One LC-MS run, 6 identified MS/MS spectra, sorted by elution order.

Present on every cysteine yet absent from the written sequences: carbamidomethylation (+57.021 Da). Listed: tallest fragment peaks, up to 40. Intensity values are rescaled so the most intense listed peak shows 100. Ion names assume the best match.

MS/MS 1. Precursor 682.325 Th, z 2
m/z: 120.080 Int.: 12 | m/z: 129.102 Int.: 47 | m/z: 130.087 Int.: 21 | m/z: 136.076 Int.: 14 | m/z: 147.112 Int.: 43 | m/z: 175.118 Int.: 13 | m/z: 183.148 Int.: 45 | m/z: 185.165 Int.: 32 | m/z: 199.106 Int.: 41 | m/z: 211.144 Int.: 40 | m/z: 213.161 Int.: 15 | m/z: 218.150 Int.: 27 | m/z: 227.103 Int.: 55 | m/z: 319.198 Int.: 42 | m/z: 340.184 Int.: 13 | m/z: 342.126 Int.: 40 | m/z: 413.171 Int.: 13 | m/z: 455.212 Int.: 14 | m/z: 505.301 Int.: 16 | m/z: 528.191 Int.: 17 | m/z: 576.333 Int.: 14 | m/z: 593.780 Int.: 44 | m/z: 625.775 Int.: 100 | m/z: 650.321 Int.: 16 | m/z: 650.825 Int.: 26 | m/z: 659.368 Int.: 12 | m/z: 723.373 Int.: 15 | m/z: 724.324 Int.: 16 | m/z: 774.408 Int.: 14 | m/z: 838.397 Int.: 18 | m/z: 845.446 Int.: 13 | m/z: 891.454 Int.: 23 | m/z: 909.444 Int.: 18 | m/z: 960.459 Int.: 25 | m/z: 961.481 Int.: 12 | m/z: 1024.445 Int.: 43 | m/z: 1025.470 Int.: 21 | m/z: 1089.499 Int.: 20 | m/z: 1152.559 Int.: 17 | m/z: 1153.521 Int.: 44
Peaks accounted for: 625.775 [y12++], 227.103 [PE internal], 129.102 [y1-H2O], 183.148 [a2], 1153.521 [y11], 593.780 [y12-CH4SO++], 147.112 [y1], 1024.445 [y10], 319.198 [y3], 199.106 [PE-CO internal], 211.144 [b2], 342.126 [PED internal], 218.150 [y2], 650.825 [precursor-CH4SO++ M+1], 960.459 [y10-CH4SO], 130.087 [y1-NH3], 1089.499 [y11-CH4SO], 838.397 [y8], 909.444 [y9], 528.191 [PEDAD internal], 650.321 [precursor-CH4SO++], 505.301 [y5], 723.373 [y7], 576.333 [y6], 455.212 [b4], 340.184 [b3], 659.368 [y7-CH4SO]
Call: LPEDADM(+15.99)ASVTAK
P(correct): 0.99

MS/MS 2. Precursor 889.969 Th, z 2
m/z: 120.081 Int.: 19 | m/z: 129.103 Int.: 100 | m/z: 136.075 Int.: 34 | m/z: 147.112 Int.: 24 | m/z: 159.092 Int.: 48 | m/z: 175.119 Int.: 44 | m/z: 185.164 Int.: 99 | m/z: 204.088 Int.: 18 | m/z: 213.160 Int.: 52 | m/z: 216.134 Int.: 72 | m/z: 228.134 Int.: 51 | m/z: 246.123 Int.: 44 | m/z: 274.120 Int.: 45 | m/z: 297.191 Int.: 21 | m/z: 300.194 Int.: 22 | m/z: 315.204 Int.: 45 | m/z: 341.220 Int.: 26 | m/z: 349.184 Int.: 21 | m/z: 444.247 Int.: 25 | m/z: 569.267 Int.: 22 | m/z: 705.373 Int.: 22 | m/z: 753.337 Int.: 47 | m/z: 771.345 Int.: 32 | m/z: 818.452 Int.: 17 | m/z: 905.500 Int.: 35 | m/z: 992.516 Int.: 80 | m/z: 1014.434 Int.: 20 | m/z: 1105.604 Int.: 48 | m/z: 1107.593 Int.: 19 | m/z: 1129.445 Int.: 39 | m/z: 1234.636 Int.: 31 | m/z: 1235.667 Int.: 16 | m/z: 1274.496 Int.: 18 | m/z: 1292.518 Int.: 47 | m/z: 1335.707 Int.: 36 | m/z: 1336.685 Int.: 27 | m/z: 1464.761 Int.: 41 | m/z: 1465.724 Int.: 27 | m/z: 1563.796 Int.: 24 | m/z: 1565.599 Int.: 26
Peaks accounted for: 992.516 [y9], 216.134 [b2], 1105.604 [y10], 315.204 [b3], 175.119 [y1], 1464.761 [y13], 1335.707 [y12], 905.500 [y8], 1234.636 [y11], 444.247 [b4], 1563.796 [y14], 705.373 [y6], 297.191 [b3-H2O], 818.452 [y7]
Call: SKVETELSSICSGILR
P(correct): 0.99

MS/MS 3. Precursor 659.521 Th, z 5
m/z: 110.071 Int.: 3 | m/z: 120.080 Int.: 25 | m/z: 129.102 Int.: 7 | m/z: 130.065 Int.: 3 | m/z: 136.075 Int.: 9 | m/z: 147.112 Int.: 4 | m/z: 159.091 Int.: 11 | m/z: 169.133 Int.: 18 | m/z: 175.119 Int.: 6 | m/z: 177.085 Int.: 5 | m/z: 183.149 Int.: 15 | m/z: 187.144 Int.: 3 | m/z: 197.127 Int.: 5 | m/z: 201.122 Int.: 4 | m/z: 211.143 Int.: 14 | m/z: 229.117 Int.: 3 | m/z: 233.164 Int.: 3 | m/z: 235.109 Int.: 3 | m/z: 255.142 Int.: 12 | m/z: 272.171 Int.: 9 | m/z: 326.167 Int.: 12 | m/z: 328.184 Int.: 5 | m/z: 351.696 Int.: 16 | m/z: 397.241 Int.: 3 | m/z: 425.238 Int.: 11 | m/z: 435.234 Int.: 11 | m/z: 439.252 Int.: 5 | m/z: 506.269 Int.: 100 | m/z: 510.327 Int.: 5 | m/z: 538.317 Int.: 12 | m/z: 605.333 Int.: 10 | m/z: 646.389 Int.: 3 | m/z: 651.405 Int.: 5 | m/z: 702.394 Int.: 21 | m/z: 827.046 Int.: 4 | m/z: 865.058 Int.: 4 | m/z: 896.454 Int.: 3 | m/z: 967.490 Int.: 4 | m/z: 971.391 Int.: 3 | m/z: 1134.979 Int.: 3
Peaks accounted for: 506.269 [y4], 120.080 [Imm-F], 702.394 [y6], 169.133 [PV-CO internal], 351.696 [y6++], 183.149 [a2], 211.143 [b2], 255.142 [y2-NH3], 538.317 [b5], 326.167 [PLD internal], 159.091 [Imm-W], 435.234 [y3], 425.238 [PLDV internal], 605.333 [y5], 272.171 [y2], 136.075 [Imm-Y], 175.119 [y1], 197.127 [PV internal], 439.252 [b4], 510.327 [a5], 328.184 [LDV internal], 651.405 [b6], 201.122 [LD-CO internal], 235.109 [AY internal], 110.071 [Imm-H], 229.117 [LD internal]
Call: IPLDVIWNDDDHMDGHKDFTLNPVAYPR
P(correct): 0.90

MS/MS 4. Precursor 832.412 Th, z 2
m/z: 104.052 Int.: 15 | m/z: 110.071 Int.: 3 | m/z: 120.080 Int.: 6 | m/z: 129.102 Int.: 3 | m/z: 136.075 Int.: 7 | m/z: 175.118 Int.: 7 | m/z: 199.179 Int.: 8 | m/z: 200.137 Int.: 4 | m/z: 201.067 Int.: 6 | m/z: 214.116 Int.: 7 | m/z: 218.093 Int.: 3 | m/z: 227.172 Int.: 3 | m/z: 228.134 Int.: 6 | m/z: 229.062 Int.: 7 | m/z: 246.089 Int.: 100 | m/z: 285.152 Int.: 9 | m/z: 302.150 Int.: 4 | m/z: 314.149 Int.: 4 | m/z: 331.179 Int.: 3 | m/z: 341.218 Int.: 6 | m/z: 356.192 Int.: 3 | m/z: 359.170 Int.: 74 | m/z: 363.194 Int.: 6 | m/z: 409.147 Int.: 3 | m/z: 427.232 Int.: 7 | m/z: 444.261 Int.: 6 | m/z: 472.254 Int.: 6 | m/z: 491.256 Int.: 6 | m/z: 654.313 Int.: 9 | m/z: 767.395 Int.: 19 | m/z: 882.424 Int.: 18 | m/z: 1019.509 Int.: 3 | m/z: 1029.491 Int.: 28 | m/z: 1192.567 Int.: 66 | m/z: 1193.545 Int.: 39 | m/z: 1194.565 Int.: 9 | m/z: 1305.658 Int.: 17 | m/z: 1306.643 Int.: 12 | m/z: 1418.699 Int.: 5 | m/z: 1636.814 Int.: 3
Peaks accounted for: 246.089 [b2], 359.170 [b3], 1192.567 [y9], 1029.491 [y8], 767.395 [y6], 882.424 [y7], 1305.658 [y10], 104.052 [Imm-M], 654.313 [y5], 199.179 [LI-CO internal], 175.118 [y1], 136.075 [Imm-Y], 229.062 [b2-NH3], 363.194 [y3], 491.256 [y4], 472.254 [b4], 444.261 [a4], 120.080 [Imm-F], 228.134 [NL internal], 1418.699 [y11], 200.137 [NL-CO internal], 331.179 [a3], 218.093 [a2], 227.172 [LI internal]
Call: MNLIYFDLYQSTR
P(correct): 0.99

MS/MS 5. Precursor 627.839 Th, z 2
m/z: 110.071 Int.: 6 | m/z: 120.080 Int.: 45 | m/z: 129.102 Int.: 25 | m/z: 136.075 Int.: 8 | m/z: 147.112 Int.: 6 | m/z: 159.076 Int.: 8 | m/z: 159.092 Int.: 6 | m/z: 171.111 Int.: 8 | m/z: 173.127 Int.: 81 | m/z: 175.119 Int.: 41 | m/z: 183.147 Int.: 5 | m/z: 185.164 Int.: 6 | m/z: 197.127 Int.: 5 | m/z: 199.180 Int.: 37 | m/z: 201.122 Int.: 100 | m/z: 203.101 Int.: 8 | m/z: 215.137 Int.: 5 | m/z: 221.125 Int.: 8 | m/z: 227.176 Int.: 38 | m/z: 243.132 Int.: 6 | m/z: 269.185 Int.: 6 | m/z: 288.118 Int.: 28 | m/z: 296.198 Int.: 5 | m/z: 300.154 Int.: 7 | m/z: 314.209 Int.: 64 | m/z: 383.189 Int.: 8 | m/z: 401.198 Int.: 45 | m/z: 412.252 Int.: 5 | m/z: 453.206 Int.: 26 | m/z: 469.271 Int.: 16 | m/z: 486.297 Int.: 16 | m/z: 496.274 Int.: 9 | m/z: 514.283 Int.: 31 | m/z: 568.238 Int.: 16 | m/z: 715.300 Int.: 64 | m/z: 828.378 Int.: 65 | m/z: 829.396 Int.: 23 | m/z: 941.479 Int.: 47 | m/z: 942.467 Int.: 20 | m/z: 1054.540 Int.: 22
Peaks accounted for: 201.122 [b2], 173.127 [a2], 828.378 [y6], 715.300 [y5], 314.209 [b3], 941.479 [y7], 120.080 [Imm-F], 175.119 [y1], 227.176 [LL internal], 199.180 [LL-CO internal], 453.206 [y3], 1054.540 [y8], 568.238 [y4], 136.075 [Imm-Y], 296.198 [b3-H2O]
Call: SLLLLFDYDR
P(correct): 0.99

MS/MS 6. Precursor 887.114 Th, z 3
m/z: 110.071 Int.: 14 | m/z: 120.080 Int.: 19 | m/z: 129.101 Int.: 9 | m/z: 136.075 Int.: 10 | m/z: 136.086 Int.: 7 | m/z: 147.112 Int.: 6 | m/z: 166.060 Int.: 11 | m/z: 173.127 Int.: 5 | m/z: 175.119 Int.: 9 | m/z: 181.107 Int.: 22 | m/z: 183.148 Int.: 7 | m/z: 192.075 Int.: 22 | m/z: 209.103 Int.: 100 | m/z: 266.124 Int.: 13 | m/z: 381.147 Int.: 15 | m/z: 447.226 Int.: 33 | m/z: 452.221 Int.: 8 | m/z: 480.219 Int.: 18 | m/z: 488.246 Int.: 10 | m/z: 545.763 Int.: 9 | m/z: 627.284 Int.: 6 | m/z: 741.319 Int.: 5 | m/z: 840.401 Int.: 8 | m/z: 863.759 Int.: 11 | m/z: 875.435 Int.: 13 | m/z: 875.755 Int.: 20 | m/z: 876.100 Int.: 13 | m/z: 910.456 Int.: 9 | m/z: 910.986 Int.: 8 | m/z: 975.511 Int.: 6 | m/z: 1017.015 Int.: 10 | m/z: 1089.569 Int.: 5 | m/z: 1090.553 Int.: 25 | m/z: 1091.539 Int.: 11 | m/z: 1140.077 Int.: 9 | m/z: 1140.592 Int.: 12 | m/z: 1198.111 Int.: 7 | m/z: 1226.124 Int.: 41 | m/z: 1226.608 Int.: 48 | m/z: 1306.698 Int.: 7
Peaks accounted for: 209.103 [b2], 1226.124 [y22++], 447.226 [y4], 1090.553 [y19++], 181.107 [a2], 120.080 [Imm-F], 480.219 [b5], 381.147 [b4], 110.071 [Imm-H], 266.124 [b3], 1017.015 [y18++], 488.246 [y9++], 1140.077 [y20++], 545.763 [y10++], 910.456 [y16++], 175.119 [y1], 452.221 [a5], 840.401 [b8], 627.284 [b6], 975.511 [y9], 741.319 [b7]
Call: AHGDVFNVFLQILDDGRVTDSQGR
P(correct): 0.90

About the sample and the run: Material from Arabidopsis thaliana was analysed. Sample conditions: strain: Col-0; material: seedling nuclei; time: 15-day-old seedlings; medium: MS medium with 1% sucrose; extract: nuclear protein extract. Peptides were produced with trypsin as the protease. Data were collected on Q Exactive Plus.